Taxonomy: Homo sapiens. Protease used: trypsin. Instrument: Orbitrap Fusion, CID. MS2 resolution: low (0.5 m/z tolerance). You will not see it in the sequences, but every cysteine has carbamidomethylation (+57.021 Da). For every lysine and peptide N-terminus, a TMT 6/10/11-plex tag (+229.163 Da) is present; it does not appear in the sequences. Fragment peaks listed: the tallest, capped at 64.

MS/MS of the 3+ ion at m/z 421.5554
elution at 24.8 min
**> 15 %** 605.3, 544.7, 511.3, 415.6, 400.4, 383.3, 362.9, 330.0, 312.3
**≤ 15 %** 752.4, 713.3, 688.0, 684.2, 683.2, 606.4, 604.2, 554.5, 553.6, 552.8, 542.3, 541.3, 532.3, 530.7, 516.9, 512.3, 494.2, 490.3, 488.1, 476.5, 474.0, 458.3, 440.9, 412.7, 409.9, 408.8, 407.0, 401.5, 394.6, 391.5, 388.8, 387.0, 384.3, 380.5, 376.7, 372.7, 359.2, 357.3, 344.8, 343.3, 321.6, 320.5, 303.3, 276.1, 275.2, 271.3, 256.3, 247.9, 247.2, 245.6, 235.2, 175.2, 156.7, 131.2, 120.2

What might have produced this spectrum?
  LM[Oxidation]DFQAHR (confidence 0.99)

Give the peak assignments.
* 175.2 = y1 +R
* 312.3 = y2 +H
* 383.3 = y3 +A
* 511.3 = y4 +Q
* 256.3 = y4++
* 330.0 = y5++ +F
* 343.3 = b1 +L
* 490.3 = b2 +M[Oxidation]
* 605.3 = b3 +D
* 752.4 = b4 +F
* 376.7 = b4++
* 440.9 = b5++ +Q
* 544.7 = b7++ +AH
* 415.6 = precursor-H2O+++
* 120.2 = imm(F)
* 384.3 = y3 iso1
* 512.3 = y4 iso1
* 606.4 = b3 iso1